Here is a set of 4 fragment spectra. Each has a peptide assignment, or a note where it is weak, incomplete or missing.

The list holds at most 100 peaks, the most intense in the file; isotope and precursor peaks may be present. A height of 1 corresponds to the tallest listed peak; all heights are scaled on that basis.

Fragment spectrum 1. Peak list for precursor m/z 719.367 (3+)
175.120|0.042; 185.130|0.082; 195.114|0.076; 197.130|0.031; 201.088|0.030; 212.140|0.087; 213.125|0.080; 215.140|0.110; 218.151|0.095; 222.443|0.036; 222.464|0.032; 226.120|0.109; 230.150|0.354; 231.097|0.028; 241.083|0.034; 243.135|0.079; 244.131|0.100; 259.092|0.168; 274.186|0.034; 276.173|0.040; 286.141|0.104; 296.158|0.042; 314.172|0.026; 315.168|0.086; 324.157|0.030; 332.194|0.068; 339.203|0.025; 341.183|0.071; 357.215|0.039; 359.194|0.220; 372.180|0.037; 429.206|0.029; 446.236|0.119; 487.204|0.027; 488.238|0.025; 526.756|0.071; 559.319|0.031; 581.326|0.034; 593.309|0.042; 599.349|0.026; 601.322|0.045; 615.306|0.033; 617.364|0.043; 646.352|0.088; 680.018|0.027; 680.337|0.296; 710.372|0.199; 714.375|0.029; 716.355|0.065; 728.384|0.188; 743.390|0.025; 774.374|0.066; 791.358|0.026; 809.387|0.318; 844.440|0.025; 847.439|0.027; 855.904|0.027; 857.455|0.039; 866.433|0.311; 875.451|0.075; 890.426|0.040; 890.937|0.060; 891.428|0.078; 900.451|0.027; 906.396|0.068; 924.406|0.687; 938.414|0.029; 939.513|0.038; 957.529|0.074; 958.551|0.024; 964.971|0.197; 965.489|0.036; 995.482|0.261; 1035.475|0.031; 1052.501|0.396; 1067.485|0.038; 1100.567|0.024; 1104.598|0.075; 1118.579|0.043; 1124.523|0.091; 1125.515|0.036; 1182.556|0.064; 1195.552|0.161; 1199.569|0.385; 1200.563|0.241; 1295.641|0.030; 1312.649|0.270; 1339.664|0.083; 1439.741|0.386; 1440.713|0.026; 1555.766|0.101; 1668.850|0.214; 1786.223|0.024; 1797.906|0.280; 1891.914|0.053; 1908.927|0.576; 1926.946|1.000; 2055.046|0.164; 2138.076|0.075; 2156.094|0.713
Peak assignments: 175.12: y1, 593.31: y5, 680.34: y6, 1312.65: y12, 1797.91: y16, 1926.95: y17, 2055.05: y18, 230.15: b2, 359.19: b3, 844.44: b7, 891.43: b16++, 1295.64: y12-NH3, 890.94: y16-NH3++, 1908.93: y17-H2O, 212.14: b2-H2O, 213.13: b2-NH3, 341.18: b3-H2O, 2156.09: p
What it could be:
#1 TKQ[+0.9840]TLDRHLHASSSSMSLR	0.75

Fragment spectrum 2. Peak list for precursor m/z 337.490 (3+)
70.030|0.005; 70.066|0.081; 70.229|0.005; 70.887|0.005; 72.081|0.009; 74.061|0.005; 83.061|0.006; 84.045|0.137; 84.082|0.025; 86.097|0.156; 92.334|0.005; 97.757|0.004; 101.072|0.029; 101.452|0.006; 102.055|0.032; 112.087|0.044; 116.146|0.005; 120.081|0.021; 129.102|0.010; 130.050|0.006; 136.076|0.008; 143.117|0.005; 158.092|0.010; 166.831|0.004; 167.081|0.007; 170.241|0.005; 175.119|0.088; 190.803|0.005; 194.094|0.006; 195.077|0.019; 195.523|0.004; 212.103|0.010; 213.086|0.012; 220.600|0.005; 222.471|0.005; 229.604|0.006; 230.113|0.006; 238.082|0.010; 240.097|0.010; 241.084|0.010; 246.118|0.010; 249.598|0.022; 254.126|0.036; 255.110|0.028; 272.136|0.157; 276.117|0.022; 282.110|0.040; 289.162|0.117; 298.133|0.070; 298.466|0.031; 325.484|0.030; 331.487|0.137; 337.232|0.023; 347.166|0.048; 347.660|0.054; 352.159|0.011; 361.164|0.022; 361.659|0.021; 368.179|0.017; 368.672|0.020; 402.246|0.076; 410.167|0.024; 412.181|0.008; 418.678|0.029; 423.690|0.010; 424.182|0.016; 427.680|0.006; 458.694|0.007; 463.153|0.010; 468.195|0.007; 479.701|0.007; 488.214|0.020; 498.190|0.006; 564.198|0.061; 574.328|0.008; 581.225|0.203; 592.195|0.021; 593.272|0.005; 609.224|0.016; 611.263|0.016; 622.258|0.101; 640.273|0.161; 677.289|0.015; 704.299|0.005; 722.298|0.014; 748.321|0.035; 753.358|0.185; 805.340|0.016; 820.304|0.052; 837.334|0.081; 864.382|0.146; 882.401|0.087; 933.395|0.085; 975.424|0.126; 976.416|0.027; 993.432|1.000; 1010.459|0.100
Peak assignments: 175.12: y1, 289.16: y2, 402.25: y3, 640.27: y5, 753.36: y6, 882.40: y7, 609.22: b5, 722.30: b6, 158.09: y1-NH3, 272.14: y2-NH3, 276.12: y4-H2O++, 622.26: y5-H2O, 368.18: y6-H2O++, 368.67: y6-NH3++, 864.38: y7-H2O, 240.10: b2-H2O, 241.08: b2-NH3, 592.20: b5-NH3, 704.30: b6-H2O, 101.07: a1, 230.11: a2, 581.23: a5, 331.49: p-H2O+++, 1010.46: p, 84.05: Imm-E-H2O, 86.10: Imm-L/I, 102.06: Imm-E, 112.09: Imm-R-NH3
What it could be:
#1 QEIAEINR, carrying a calcium ion in place of two protons (+37.947 Da) at an undetermined site	0.90

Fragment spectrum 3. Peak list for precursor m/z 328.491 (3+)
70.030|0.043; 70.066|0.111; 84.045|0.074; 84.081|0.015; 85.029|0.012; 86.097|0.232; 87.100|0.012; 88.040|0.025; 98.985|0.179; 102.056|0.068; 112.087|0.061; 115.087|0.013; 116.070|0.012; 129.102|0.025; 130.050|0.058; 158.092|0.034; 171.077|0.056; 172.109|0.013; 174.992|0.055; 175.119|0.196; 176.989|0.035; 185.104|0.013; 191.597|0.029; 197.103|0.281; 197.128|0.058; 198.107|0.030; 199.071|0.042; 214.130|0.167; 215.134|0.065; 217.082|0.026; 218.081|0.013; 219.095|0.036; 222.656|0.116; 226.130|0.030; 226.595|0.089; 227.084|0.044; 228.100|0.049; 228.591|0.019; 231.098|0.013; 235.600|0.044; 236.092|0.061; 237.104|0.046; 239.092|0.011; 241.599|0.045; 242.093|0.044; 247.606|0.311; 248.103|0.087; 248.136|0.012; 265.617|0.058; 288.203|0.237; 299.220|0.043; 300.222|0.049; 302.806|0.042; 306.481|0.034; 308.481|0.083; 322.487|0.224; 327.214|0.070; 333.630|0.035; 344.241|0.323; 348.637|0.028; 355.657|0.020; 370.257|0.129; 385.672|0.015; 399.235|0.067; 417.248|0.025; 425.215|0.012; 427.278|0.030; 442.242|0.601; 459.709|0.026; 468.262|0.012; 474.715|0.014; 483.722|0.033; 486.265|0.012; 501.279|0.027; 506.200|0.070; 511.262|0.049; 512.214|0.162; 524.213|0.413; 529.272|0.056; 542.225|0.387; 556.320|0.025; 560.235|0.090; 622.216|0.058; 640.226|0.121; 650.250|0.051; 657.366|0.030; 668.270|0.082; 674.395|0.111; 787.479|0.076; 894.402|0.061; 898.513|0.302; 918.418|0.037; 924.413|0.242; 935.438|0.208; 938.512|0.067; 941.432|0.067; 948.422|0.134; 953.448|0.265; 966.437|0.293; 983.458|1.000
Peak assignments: 175.12: y1, 288.20: y2, 228.10: y3++, 542.23: y4, 385.67: y6++, 214.13: b2, 442.24: b4, 529.27: b5, 348.64: b6++, 158.09: y1-NH3, 219.10: y3-H2O++, 524.21: y4-H2O, 640.23: y5-NH3, 197.10: b2-NH3, 425.22: b4-NH3, 511.26: b5-H2O, 299.22: a3, 501.28: a5, 322.49: p-H2O+++, 983.46: p, 86.10: Imm-L/I, 88.04: Imm-D, 112.09: Imm-R-NH3, 87.10: Imm-L/I isotope, 198.11: b2-NH3 isotope
What it could be:
#1 GRLDSELR + a calcium ion in place of two protons (+37.947 Da) (site open)	0.90

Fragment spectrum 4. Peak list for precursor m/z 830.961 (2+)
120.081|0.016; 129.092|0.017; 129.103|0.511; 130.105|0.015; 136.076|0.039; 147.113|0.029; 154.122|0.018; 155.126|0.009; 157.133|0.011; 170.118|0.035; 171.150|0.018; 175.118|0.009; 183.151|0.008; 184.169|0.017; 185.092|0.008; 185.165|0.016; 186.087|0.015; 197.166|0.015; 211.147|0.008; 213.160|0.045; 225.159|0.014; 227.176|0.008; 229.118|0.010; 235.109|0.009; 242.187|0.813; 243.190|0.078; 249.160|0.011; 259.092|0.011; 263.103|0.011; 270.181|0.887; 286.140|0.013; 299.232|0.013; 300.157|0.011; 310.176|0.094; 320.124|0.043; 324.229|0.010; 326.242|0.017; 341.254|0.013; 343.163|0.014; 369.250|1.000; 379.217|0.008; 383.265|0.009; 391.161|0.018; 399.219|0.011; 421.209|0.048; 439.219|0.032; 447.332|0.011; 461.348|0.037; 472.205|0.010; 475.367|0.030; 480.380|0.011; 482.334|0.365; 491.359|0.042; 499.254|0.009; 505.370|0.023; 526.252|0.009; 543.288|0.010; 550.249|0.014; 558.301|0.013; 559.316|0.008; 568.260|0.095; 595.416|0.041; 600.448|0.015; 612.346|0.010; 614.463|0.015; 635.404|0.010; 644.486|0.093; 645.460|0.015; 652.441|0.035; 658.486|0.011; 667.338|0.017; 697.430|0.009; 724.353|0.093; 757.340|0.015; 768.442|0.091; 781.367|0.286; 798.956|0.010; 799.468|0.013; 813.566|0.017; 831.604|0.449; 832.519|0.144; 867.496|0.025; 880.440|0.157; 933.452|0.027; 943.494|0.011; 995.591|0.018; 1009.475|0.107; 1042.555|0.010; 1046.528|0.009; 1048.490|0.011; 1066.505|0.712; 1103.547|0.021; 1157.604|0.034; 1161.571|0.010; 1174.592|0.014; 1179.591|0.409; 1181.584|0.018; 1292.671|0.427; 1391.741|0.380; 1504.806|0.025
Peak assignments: 147.11: y1, 310.18: y2, 439.22: y3, 568.26: y4, 667.34: y5, 724.35: y6, 781.37: y7, 880.44: y8, 1009.48: y9, 1066.51: y10, 1179.59: y11, 1292.67: y12, 1391.74: y13, 1504.81: y14, 270.18: b2, 369.25: b3, 482.33: b4, 595.42: b5, 652.44: b6, 421.21: y3-H2O, 550.25: y4-H2O, 1048.49: y10-H2O, 1161.57: y11-H2O, 129.10: a1, 242.19: a2, 341.25: a3, 185.17: internal-LV-CO, 213.16: internal-LV, 227.18: internal-LL, 229.12: internal-EV, 259.09: internal-EE, 286.14: internal-GEV, 300.16: internal-LGE, 326.24: internal-LVL, 343.16: internal-GEVG, 383.27: internal-VLLG, 136.08: Imm-Y, 130.11: a1 isotope, 243.19: a2 isotope
What it could be:
#1 [+57.0215]-VLVLLGEVGGVEEYK	0.85
Chemical formula: C76H125N17O24
Explained intensity: 81%
Protein: ATP citrate synthase (BJF96_g365, A0A2J8D2Y1)

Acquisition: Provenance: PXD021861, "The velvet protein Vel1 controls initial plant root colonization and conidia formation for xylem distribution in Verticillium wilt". Sample: Verticillium dahliae JR2. Cleaved with trypsin. The mass spectrometer was Q Exactive HF. Fragment peaks have been charge-reduced to 1+ wherever their charge could be determined.